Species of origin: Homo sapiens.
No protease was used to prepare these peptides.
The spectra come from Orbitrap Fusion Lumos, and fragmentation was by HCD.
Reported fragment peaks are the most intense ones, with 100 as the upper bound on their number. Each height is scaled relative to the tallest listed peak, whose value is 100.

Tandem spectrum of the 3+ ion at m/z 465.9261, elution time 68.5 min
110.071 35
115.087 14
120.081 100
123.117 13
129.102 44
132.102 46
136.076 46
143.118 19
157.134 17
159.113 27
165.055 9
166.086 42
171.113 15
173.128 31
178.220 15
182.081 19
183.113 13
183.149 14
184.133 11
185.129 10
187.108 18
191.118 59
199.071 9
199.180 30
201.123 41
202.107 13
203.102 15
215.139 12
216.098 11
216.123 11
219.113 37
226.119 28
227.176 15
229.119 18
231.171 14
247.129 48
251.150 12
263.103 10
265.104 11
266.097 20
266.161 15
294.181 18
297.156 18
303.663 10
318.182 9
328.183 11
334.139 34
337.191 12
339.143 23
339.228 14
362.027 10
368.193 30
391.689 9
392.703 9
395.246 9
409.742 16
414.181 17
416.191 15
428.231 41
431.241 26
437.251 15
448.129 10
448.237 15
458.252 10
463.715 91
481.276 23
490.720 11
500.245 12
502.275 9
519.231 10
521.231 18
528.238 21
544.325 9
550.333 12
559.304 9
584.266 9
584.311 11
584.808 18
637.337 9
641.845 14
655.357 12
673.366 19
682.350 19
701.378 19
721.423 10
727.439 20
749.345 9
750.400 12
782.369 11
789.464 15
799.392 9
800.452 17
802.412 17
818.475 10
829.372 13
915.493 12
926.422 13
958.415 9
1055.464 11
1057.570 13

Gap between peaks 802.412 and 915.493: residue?
A gap of 113.081 fits leucine or isoleucine (L/I), residue mass 113.084.

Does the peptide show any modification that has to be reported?
No.

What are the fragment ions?
ion	m/z
y1	166.09
y2	294.18
y3	431.24
y3²⁺	216.12
y4	544.33
y5	673.37
y5²⁺	337.19
y6	802.41
y7	915.49
y7²⁺	458.25
y9	1057.57
y11²⁺	641.85
y11³⁺	428.23
b5	481.28
y5-H2O	655.36
y5-H2O²⁺	328.18
y6-H2O²⁺	392.70
y10-H2O²⁺	584.31
y10-NH3²⁺	584.81
a2	183.15
internal-PQA	297.16
internal-PQAA	368.19
Imm-H	110.07
Imm-F	120.08

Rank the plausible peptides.
LPQAALEEIHKF
Reliability: high, 99%